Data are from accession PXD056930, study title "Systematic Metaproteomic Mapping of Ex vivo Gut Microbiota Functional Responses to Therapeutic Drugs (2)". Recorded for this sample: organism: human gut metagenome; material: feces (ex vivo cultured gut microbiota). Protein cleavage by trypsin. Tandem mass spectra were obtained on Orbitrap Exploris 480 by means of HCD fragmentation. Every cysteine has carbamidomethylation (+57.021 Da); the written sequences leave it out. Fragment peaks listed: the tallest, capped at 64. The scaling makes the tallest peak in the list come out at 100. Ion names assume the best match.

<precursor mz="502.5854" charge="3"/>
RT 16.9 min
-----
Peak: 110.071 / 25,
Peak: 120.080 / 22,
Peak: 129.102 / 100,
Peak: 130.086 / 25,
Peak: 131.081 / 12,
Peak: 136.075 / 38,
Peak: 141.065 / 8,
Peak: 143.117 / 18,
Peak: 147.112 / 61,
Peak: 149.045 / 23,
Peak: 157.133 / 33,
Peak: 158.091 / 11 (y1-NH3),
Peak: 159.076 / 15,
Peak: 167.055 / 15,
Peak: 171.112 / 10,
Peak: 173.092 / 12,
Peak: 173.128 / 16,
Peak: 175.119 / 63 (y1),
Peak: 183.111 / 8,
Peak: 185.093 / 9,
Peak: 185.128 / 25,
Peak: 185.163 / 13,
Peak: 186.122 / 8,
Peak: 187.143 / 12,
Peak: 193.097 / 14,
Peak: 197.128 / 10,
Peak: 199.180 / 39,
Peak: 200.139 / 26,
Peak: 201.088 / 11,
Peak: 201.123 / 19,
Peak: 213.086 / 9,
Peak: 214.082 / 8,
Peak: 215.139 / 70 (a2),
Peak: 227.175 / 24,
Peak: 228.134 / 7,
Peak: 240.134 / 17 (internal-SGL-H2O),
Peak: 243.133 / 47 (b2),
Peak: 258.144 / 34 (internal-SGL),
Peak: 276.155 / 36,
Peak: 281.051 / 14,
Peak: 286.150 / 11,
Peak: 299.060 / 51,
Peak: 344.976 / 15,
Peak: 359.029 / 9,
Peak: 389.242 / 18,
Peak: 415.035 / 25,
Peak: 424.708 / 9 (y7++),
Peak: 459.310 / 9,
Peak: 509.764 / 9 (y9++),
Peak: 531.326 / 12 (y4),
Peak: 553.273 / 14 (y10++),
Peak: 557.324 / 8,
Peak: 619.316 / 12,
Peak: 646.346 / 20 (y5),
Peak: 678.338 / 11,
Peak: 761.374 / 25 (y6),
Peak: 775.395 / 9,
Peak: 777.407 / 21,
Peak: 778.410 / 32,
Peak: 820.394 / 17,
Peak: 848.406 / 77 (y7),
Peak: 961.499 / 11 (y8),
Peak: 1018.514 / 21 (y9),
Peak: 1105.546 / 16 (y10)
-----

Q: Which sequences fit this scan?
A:
- IEASSGLSDDEVKR (near certain)

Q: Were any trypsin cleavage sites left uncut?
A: 1 in total, after K13.

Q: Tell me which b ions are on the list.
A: b2.